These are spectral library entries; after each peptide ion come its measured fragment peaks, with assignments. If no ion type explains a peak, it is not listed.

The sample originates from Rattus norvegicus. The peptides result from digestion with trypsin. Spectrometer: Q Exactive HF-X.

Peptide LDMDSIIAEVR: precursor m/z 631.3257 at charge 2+
201.12 = 0.414 "a2"
229.12 = 0.479 "b2"
257.16 = 0.090 "y2-NH3"
274.19 = 0.524 "y2"
294.18 = 0.183 "y5(2+)"
298.14 = 0.119 "internal DSI-H2O"
316.15 = 0.101 "internal DSI"
334.11 = 0.130 "internal MDS"
362.10 = 0.108 "internal DMD"
403.23 = 0.130 "y3"
457.24 = 0.061 "y4-NH3"
474.27 = 0.462 "y4"
544.20 = 0.105 "b5-H2O"
587.35 = 1.000 "y5"
700.44 = 0.376 "y6"
787.47 = 0.745 "y7"
884.48 = 0.089 "y8-H2O"
885.47 = 0.055 "y8-NH3"
902.49 = 0.732 "y8"
1033.53 = 0.453 "y9"
1148.56 = 0.361 "y10"
Confidence: 99%

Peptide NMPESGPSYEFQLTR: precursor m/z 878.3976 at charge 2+
218.10 = 0.448 "a2"
664.38 = 0.306 "y5"
746.86 = 0.332 "y13-H2O(2+)"
755.86 = 0.693 "y13(2+)"
793.42 = 0.599 "y6"
956.48 = 0.257 "y7"
1025.50 = 0.328 "y8-H2O"
1140.57 = 0.714 "y9"
1197.59 = 0.610 "y10"
1284.62 = 1.000 "y11"
1413.66 = 0.239 "y12"
1510.72 = 0.808 "y13"
Confidence: 90%

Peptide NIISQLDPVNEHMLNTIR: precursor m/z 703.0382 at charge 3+
200.14 = 1.000 "a2"
216.10 = 0.285 "internal SQ"
228.13 = 0.470 "b2"
311.17 = 0.141 "internal PVN"
329.18 = 0.092 "internal ISQ"
341.22 = 0.115 "b3"
444.21 = 0.084 "internal SQLD"
503.29 = 0.085 "y4"
564.29 = 0.091 "y9(2+)"
616.38 = 0.129 "y5"
653.83 = 0.061 "y11-NH3(2+)"
662.35 = 0.642 "y11(2+)"
719.86 = 0.078 "y12(2+)"
747.42 = 0.171 "y6"
776.41 = 0.053 "y13(2+)"
831.92 = 0.049 "y14-NH3(2+)"
883.95 = 0.074 "y15(2+)"
884.47 = 0.267 "y7"
1013.52 = 0.107 "y8"
1127.56 = 0.209 "y9"
1323.68 = 0.423 "y11"
1438.71 = 0.117 "y12"
Confidence: 99%

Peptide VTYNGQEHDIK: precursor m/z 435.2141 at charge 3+
201.12 = 0.477 "b2"
260.20 = 1.000 "y2"
364.12 = 0.180 "internal EHD-H2O"
375.22 = 0.244 "y3"
382.13 = 0.159 "internal EHD"
462.21 = 0.197 "y8-NH3(2+)"
470.72 = 0.328 "y8(2+)"
512.28 = 0.465 "y4"
552.25 = 0.284 "y9(2+)"
641.32 = 0.194 "y5"
826.41 = 0.615 "y7"
923.41 = 0.239 "y8-NH3"
940.45 = 0.808 "y8"
Confidence: 99%

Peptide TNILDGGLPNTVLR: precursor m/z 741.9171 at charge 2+
216.10 = 1.000 "b2"
288.20 = 0.035 "y2"
301.19 = 0.042 "a3"
313.15 = 0.034 "internal PNT"
329.18 = 0.295 "b3"
682.39 = 0.037 "y6-NH3"
699.42 = 0.416 "y6"
812.50 = 0.045 "y7"
869.52 = 0.087 "y8"
926.54 = 0.428 "y9"
1041.57 = 0.485 "y10"
1154.65 = 0.307 "y11"
1267.73 = 0.046 "y12"
Confidence: 99%

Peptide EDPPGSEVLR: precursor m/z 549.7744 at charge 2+
217.08 = 0.065 "a2"
227.07 = 0.085 "b2-H2O"
245.08 = 0.091 "b2"
288.20 = 0.032 "y2"
324.12 = 0.059 "b3-H2O"
370.21 = 0.035 "y7-H2O(2+)"
379.21 = 0.537 "y7(2+)"
387.27 = 0.052 "y3"
427.74 = 1.000 "y8(2+)"
516.31 = 0.031 "y4"
603.35 = 0.058 "y5"
660.37 = 0.288 "y6"
757.42 = 0.867 "y7"
854.47 = 0.147 "y8"
Confidence: 99%